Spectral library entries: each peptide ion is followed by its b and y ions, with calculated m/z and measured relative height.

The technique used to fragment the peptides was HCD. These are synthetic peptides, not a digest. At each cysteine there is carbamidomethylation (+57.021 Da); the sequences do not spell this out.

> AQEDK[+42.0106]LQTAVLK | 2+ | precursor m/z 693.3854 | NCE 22
1) 147.1128  26.0 = y1
2) 200.1030  100.0 = b2
3) 260.1969  51.0 = y2
4) 329.1456  32.0 = b3
5) 359.2653  26.0 = y3
6) 430.3024  19.0 = y4
7) 444.1725  15.0 = b4
8) 471.8028  1.0 = y8++
9) 514.2563  1.0 = b9++
10) 529.3162  1.0 = y9++
11) 531.3501  33.0 = y5
12) 563.7906  4.0 = b10++
13) 593.8375  36.0 = y10++
14) 614.2780  25.0 = b5
15) 620.3326  2.0 = b11++
16) 657.8668  24.0 = y11++
17) 659.4086  53.0 = y6
18) 727.3621  26.0 = b6
19) 772.4927  44.0 = y7
20) 855.4207  13.0 = b7
21) 942.5983  21.0 = y8
22) 956.4683  6.0 = b8
23) 1027.5055  11.0 = b9
24) 1057.6252  45.0 = y9
25) 1126.5739  23.0 = b10
26) 1186.6677  100.0 = y10
27) 1239.6580  12.0 = b11

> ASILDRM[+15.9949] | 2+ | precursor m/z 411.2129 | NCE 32
1) 159.0764  16.0 = b2
2) 166.0532  13.0 = y1
3) 322.1544  15.0 = y2
4) 437.1813  38.0 = y3
5) 550.2654  100.0 = y4
6) 656.3726  1.0 = b6
7) 663.3494  18.0 = y5
8) 750.3815  9.0 = y6

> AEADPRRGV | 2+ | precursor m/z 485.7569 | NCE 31
1) 201.0870  7.0 = b2
2) 292.6850  100.0 = y5++
3) 385.7170  6.0 = y7++
4) 398.7067  1.0 = b7++
5) 584.3627  2.0 = y5

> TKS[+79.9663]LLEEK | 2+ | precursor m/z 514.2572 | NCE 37
1) 147.1128  83.0 = y1
2) 230.1499  100.0 = b2
3) 276.1554  98.0 = y2
4) 312.1618  1.0 = b5++
5) 397.1483  3.0 = b3
6) 405.1980  56.0 = y3
7) 463.7334  13.0 = y7++
8) 518.2820  48.0 = y4
9) 623.3164  3.0 = b5
10) 631.3661  48.0 = y5
11) 752.3590  2.0 = b6
12) 798.3645  21.0 = y6

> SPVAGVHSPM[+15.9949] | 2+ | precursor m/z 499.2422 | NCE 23
1) 166.0532  4.0 = y1
2) 185.0921  34.0 = b2
3) 263.1060  30.0 = y2
4) 284.1605  48.0 = b3
5) 350.1380  14.0 = y3
6) 355.1976  43.0 = b4
7) 407.1998  21.0 = y8++
8) 412.2191  6.0 = b5
9) 416.7192  2.0 = b9++
10) 455.7262  57.0 = y9++
11) 487.1969  11.0 = y4
12) 511.2875  7.0 = b6
13) 586.2654  9.0 = y5
14) 643.2868  77.0 = y6
15) 648.3464  10.0 = b7
16) 714.3239  100.0 = y7
17) 735.3784  18.0 = b8
18) 813.3923  48.0 = y8
19) 832.4312  2.0 = b9
20) 910.4451  2.0 = y9

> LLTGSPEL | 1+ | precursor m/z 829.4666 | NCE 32
1) 227.1754  10.0 = b2
2) 261.1445  5.0 = y2
3) 328.2231  3.0 = b3
4) 358.1973  100.0 = y3
5) 385.2445  1.0 = b4
6) 445.2293  10.0 = y4
7) 472.2766  7.0 = b5
8) 603.2985  4.0 = y6
9) 698.3719  3.0 = b7

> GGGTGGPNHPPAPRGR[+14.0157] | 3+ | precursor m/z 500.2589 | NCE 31
1) 115.0502  6.0 = b2
2) 172.0717  7.0 = b3
3) 189.1346  2.0 = y1
4) 273.1194  6.0 = b4
5) 330.1408  1.0 = b5
6) 334.2036  7.0 = y6++
7) 382.7299  70.0 = y7++
8) 451.2594  12.0 = y8++
9) 508.2809  4.0 = y9++
10) 556.8073  42.0 = y10++
11) 585.3180  39.0 = y11++
12) 613.8287  100.0 = y12++
13) 664.3525  13.0 = y13++
14) 667.3998  3.0 = y6
15) 692.8633  13.0 = y14++
16) 735.3169  4.0 = b9
17) 764.4526  10.0 = y7

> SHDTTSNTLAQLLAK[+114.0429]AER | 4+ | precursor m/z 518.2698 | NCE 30
1) 175.1190  15.0 = y1
2) 188.1030  3.0 = y3++
3) 225.0982  21.0 = b2
4) 304.1616  11.0 = y2
5) 309.1719  11.0 = y4++
6) 340.1252  10.0 = b3
7) 344.6905  23.0 = y5++
8) 375.1987  44.0 = y3
9) 401.2325  14.0 = y6++
10) 409.5787  3.0 = y10+++
11) 422.6752  20.0 = b8++
12) 441.1729  14.0 = b4
13) 457.7745  14.0 = y7++
14) 514.7358  6.0 = b10++
15) 521.8038  9.0 = y8++
16) 542.2205  16.0 = b5
17) 557.3224  37.0 = y9++
18) 578.7651  2.0 = b11++
19) 613.8644  14.0 = y10++
20) 617.3365  44.0 = y4
21) 629.2526  12.0 = b6
22) 664.3882  8.0 = y11++
23) 688.3737  100.0 = y5
24) 721.4097  2.0 = y12++
25) 743.2955  24.0 = b7
26) 801.4577  53.0 = y6
27) 844.3431  19.0 = b8
28) 914.5418  39.0 = y7
29) 1042.6003  7.0 = y8
30) 1113.6375  7.0 = y9

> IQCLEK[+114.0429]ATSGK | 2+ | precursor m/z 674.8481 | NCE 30
1) 147.1128  3.0 = y1
2) 204.1343  7.0 = y2
3) 242.1499  44.0 = b2
4) 291.1663  13.0 = y3
5) 392.2140  17.0 = y4
6) 402.1806  20.0 = b3
7) 463.2511  15.0 = y5
8) 474.2614  2.0 = y8++
9) 515.2646  3.0 = b4
10) 554.2768  15.0 = y9++
11) 618.3061  17.0 = y10++
12) 644.3073  4.0 = b5
13) 705.3890  21.0 = y6
14) 834.4316  26.0 = y7
15) 947.5156  27.0 = y8
16) 957.4822  2.0 = b7
17) 1058.5299  3.0 = b8
18) 1107.5463  100.0 = y9
19) 1235.6049  6.0 = y10

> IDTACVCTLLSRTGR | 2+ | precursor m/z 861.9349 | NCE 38
1) 175.1190  38.0 = y1
2) 229.1183  26.0 = b2
3) 232.1404  8.0 = y2
4) 330.1660  18.0 = b3
5) 333.1881  16.0 = y3
6) 401.2031  5.0 = b4
7) 532.2875  9.0 = y9++
8) 581.8217  6.0 = y10++
9) 661.8370  12.0 = y11++
10) 689.4053  6.0 = y6
11) 697.3556  8.0 = y12++
12) 747.8794  100.0 = y13++
13) 805.3929  12.0 = y14++
14) 1063.5677  7.0 = y9
15) 1162.6361  6.0 = y10

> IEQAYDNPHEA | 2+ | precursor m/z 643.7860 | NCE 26
1) 219.0975  2.0 = y2
2) 243.1339  74.0 = b2
3) 356.1565  18.0 = y3
4) 371.1925  56.0 = b3
5) 423.1748  6.0 = y7++
6) 442.2296  27.0 = b4
7) 453.2092  60.0 = y4
8) 458.6934  3.0 = y8++
9) 522.7227  49.0 = y9++
10) 567.2521  28.0 = y5
11) 587.2440  11.0 = y10++
12) 599.2622  3.0 = b10++
13) 605.2930  7.0 = b5
14) 682.2791  61.0 = y6
15) 720.3199  4.0 = b6
16) 834.3629  3.0 = b7
17) 845.3424  95.0 = y7
18) 916.3795  100.0 = y8
19) 1044.4381  59.0 = y9
20) 1068.4745  2.0 = b9
21) 1173.4807  15.0 = y10

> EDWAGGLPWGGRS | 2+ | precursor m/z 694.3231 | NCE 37
1) 245.0768  14.0 = b2
2) 319.1725  5.0 = y3
3) 330.1666  5.0 = y6++
4) 376.1939  13.0 = y4
5) 431.1561  6.0 = b3
6) 502.1932  3.0 = b4
7) 562.2732  8.0 = y5
8) 572.2883  10.0 = y11++
9) 616.2361  3.0 = b6
10) 659.3260  100.0 = y6
11) 772.4100  9.0 = y7
12) 829.4315  15.0 = y8
13) 886.4530  73.0 = y9
14) 957.4901  42.0 = y10
15) 1143.5695  4.0 = y11